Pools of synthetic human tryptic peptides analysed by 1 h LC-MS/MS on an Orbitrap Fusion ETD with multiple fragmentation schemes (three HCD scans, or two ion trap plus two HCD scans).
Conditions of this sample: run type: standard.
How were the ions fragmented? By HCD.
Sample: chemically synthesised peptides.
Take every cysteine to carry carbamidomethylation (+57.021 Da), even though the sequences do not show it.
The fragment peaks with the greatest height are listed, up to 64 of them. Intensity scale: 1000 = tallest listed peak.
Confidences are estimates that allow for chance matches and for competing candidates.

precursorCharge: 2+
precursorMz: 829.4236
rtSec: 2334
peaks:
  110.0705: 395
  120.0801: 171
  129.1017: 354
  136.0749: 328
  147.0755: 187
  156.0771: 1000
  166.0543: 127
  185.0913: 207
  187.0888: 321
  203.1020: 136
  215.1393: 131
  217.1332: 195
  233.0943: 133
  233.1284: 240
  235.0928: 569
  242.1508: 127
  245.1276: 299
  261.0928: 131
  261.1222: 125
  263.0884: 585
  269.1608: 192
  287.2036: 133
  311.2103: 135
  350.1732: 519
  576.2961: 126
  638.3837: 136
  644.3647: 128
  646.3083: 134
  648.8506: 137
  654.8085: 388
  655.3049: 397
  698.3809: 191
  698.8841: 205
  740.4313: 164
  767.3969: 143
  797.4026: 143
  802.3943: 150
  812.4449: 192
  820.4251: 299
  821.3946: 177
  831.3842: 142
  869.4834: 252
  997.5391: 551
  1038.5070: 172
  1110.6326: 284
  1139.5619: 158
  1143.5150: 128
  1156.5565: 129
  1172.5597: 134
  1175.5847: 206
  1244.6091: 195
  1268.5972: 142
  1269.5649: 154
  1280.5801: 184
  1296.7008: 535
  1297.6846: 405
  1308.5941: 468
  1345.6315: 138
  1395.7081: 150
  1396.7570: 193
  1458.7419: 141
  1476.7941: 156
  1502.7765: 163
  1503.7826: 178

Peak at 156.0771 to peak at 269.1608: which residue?
Observed difference: 113.0837. Matching residue: leucine or isoleucine (L/I). Residue mass: 113.0841.

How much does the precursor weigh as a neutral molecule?
Multiplying (m/z − 1.00728) by 2 gives a neutral mass of 1656.833 Da.

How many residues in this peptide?
The peptide has 14 residues.

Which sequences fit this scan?
1) MMVGEIQETRLTLH [firm]

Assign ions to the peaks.
m/z 110.07: H immonium
m/z 156.08: y1
m/z 235.09: a2
m/z 263.09: b2
m/z 269.16: y2
m/z 648.85: y11 2+
m/z 698.38: y12 2+
m/z 698.88: y12 2+ 13C
m/z 740.43: y6
m/z 820.43: precursor-H2O 2+
m/z 869.48: y7
m/z 997.54: y8
m/z 1110.63: y9
m/z 1296.70: y11
m/z 1502.78: b13
m/z 1503.78: b13 13C

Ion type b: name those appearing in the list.
b2 and b13.